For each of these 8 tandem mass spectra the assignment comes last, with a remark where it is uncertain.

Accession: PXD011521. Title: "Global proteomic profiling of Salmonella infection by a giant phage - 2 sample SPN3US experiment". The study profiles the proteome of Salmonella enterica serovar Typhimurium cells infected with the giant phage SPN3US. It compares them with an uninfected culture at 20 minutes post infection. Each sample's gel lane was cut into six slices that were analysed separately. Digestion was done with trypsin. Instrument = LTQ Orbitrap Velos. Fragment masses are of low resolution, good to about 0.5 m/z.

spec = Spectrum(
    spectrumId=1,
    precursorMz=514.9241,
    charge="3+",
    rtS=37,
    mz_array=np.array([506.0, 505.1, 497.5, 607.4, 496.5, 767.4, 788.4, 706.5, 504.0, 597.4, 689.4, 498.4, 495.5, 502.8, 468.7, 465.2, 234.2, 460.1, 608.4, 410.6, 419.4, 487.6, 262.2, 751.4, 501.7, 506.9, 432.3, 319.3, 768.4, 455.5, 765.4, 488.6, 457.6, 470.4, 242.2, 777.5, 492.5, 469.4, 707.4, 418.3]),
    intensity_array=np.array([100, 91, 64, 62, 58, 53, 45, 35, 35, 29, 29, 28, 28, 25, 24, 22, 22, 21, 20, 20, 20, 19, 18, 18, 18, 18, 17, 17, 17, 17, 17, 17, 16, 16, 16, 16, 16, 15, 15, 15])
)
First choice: HKDEQQAVGDFIR
Chance of being right: 0.90
Modifications: none
Calculated mass: 1541.7587 Da
Mass error: -5.3 ppm
Share of listed intensity explained: 24%
Annotation: y3-NH3 418.3, b7++ or b11+++ 419.4, b8++ 468.7, b9++ 497.5, y5 607.4, y5 13C 608.4, y6 706.5, y6 13C 707.4, y7 777.5

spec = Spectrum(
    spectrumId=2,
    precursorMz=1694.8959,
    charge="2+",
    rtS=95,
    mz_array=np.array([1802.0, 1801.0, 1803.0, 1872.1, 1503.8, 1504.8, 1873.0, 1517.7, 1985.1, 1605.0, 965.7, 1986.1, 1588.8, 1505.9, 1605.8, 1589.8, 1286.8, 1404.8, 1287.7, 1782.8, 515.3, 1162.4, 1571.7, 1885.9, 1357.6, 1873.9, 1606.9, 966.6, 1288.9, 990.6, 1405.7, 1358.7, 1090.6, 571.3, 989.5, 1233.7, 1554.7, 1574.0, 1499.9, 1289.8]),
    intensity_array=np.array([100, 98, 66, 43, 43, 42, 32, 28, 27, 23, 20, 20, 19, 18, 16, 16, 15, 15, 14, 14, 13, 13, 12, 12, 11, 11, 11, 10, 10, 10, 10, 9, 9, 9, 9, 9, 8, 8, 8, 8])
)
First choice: NQLPSGSELSLYDIAPVTPGVAVDLSHIPTAVK
Chance of being right: 0.90
Modifications: none
Calculated mass: 3387.7926 Da
Mass error: -4.5 ppm
Share of listed intensity explained: 71%
Annotation: y5 515.3, y9 965.7, y9 13C 966.6, y12-NH3 1233.7, b13 1404.8, b13 13C 1405.7, y15 1503.8, y15 13C 1504.8, b14 1517.7, b15-NH3 1571.7, y31++ 1574.0, b15 1588.8, b15 13C 1589.8, y16 1605.0, y16 13C 1605.8, y18 1801.0, y18 13C 1802.0, y19 1872.1, y19 13C 1873.0, b18 1885.9, y20 1985.1, y20 13C 1986.1

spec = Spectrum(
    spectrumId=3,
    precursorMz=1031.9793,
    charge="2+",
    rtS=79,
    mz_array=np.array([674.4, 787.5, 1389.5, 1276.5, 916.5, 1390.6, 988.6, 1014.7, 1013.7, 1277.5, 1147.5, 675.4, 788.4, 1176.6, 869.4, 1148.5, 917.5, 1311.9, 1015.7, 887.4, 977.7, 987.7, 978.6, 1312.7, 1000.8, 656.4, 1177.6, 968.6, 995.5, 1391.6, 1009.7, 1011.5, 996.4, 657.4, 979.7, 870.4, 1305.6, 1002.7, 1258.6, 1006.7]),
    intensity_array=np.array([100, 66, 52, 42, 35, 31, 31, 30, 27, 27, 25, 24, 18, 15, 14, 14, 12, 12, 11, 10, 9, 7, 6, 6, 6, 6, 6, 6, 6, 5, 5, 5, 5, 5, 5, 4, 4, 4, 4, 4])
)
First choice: (pyro)-QGLQSC(cam)TEFLELPEATEK
Chance of being right: 0.90
Modifications: cyclisation to pyroglutamate on the N-terminus and carbamidomethylation on C6
Calculated mass: 2061.9565 Da
Mass error: -6.0 ppm
Share of listed intensity explained: 73%
Annotation: y6-H2O 656.4, y6 674.4, y6 13C 675.4, y7 787.5, y7 13C 788.4, b8-H2O 869.4, b8 887.4, y8 916.5, y8 13C 917.5, y9-H2O 1011.5, b10 1147.5, b10 13C 1148.5, y10 1176.6, y10 13C 1177.6, b11-H2O 1258.6, b11 1276.5, b11 13C 1277.5, y11 1305.6, b12 1389.5, b12 13C 1390.6

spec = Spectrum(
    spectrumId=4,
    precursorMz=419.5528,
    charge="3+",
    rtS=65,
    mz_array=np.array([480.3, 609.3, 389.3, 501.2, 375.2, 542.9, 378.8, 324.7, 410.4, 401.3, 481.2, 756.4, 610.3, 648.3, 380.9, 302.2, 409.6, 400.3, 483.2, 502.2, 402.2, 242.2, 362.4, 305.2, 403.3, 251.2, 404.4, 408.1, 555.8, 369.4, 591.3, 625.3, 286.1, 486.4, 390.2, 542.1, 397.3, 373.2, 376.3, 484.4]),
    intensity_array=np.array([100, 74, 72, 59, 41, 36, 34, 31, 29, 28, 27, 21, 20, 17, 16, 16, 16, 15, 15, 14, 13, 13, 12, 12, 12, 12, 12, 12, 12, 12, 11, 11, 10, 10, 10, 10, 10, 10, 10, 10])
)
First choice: TAISQFEGYIK
Chance of being right: 0.99
Modifications: none
Calculated mass: 1255.6449 Da
Mass error: -6.6 ppm
Share of listed intensity explained: 66%
Annotation: y2-H2O or b5-H2O++ 242.2, b5++ 251.2, b3 286.1, y5++ 305.2, b6++ 324.7, b4 373.2, y6++ 378.8, b7++ 389.3, y4 480.3, y4 13C 481.2, b5-H2O 483.2, y8++ 486.4, b5 501.2, b5 13C 502.2, y9++ 542.9, b10++ 555.8, y5 609.3, y5 13C 610.3, b6 648.3, y6 756.4

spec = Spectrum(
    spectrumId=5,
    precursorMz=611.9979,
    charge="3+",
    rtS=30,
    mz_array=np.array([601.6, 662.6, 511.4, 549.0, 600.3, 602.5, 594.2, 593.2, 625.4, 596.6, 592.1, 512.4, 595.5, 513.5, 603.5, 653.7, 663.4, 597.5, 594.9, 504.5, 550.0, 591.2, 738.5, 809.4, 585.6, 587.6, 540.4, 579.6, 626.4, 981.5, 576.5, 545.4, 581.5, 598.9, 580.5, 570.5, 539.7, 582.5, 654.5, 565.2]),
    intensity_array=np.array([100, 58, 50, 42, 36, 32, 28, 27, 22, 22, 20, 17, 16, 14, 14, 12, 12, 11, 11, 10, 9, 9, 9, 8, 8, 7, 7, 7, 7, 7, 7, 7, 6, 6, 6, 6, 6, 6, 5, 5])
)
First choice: IAHQHHTTVALNPAPAR
Chance of being right: 0.90
Modifications: none
Calculated mass: 1832.9758 Da
Mass error: -2.1 ppm
Share of listed intensity explained: 35%
Annotation: b9-H2O++ 504.5, y5 511.4, y5 13C 512.4, b10++ 549.0, b11-H2O++ 596.6, y6 625.4, y6 13C 626.4, b12++ 662.6, y7 738.5, y8 809.4

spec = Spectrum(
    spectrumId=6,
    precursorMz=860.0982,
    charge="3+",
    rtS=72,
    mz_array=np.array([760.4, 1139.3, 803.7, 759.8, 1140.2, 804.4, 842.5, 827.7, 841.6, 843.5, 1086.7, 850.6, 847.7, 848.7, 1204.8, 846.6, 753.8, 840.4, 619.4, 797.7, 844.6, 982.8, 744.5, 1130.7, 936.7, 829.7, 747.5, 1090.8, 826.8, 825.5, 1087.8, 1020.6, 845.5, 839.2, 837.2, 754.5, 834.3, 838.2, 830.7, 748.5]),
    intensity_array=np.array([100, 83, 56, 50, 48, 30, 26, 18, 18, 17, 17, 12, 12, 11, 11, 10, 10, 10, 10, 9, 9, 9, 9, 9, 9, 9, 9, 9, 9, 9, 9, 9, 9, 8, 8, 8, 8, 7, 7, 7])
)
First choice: VAMPSEYNKVEYFSSVKPDLFK
Chance of being right: 0.90
Modifications: none
Calculated mass: 2577.2825 Da
Mass error: -3.8 ppm
Share of listed intensity explained: 37%
Annotation: y5 619.4, y6 747.5, y19+++ 759.8, y20+++ 803.7, y7 846.6, y16++ 982.8, y9 or b9 1020.6, b19++ 1086.7, y18++ 1090.8, y19++ 1139.3, y20++ 1204.8

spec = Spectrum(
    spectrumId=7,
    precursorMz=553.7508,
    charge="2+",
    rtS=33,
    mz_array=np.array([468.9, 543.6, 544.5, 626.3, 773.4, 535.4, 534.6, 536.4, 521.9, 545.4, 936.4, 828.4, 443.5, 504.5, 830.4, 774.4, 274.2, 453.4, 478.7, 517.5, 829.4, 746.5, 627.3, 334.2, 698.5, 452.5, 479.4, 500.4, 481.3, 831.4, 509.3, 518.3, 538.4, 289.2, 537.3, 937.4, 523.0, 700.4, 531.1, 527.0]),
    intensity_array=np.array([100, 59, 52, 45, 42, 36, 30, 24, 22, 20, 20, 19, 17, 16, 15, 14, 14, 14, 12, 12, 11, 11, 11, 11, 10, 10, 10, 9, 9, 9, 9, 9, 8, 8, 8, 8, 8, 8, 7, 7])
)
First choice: VAYFGQM(ox)M(ox)K
Chance of being right: 0.99
Modifications: oxidation on M7 and oxidation on M8
Calculated mass: 1105.4936 Da
Mass error: -6.0 ppm
Share of listed intensity explained: 37%
Annotation: b3 334.2, y7++ 468.9, b4 481.3, y8++ 504.5, b5 538.4, y5 626.3, y5 13C 627.3, y6 773.4, y6 13C 774.4, y7 936.4, y7 13C 937.4

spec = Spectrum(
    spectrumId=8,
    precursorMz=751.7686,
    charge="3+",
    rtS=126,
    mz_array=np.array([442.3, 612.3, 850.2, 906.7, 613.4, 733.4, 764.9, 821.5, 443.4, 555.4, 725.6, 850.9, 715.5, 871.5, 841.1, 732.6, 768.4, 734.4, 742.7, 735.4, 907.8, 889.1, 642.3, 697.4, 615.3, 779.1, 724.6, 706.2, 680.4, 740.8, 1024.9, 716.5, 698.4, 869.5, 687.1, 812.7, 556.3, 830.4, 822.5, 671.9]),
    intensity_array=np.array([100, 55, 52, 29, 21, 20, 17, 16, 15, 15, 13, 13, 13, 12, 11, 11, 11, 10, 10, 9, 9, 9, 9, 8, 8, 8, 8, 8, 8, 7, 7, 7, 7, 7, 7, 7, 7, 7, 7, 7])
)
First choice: AQALSLIATGTALAM(ox)VLGLPLGR
Chance of being right: 0.30
Could also be: AQALSLLATGTALAM(ox)VLGLPIGR (0.30); AQALSLIATGTALAM(ox)VLGLPIGR (0.30)
Annotation (first sequence): y4 442.3, y4 13C 443.4, y5 555.4, y5 13C 556.3, y6 612.3, y6 13C 613.4, b14++ 642.3, b7-NH3 680.4, b7 697.4, b15++ 715.5, y7 725.6, b16++ 764.9, b8 768.4, y16++ 779.1, b17-H2O++ 812.7, b17++ 821.5, b18-H2O++ 841.1, b18++ 850.2, b9 869.5, b19++ 906.7